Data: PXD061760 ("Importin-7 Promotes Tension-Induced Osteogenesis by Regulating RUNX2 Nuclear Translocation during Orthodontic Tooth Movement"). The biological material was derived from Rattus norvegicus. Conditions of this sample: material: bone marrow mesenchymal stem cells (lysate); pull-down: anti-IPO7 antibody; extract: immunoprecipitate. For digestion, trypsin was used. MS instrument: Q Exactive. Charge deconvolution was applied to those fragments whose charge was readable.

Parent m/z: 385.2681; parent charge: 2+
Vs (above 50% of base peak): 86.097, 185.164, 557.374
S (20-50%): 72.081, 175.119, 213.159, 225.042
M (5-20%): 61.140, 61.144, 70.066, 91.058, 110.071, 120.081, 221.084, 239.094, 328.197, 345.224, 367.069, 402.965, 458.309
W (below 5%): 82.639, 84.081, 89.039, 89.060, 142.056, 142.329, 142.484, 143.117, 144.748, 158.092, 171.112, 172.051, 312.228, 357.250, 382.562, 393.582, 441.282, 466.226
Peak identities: [(175.119, "y1"), (345.224, "y3"), (458.309, "y4"), (557.374, "y5"), (213.159, "b2"), (312.228, "b3"), (158.092, "y1-17"), (328.197, "y3-17"), (441.282, "y4-17"), (185.164, "a2"), (143.117, "int. LG-28"), (171.112, "int. LG"), (72.081, "imm V"), (86.097, "imm L/I")]
Sequences that fit:
1. LVVLGIR | low, 60%
2. other | low, 40%